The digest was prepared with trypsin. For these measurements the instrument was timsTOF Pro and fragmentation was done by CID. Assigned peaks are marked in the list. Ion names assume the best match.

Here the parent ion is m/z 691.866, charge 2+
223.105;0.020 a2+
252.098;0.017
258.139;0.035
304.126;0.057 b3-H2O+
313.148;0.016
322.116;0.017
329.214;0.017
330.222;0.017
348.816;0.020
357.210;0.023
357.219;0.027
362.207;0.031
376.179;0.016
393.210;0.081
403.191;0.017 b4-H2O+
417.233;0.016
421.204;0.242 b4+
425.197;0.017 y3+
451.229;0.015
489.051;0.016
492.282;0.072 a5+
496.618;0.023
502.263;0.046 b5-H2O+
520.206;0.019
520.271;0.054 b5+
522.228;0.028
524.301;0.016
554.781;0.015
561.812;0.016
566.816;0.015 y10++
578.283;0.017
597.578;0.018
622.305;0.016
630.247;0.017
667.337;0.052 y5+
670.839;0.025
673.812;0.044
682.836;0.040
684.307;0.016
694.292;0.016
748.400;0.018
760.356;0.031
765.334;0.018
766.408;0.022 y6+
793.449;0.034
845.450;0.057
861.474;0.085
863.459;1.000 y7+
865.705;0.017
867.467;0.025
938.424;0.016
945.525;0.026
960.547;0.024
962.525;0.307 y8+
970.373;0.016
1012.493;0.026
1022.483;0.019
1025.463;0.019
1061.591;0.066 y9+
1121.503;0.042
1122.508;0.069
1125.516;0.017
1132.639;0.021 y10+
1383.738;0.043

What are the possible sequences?
YSAVVPVIQ(deam)YN(deam)K [90%]

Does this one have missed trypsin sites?
No, none.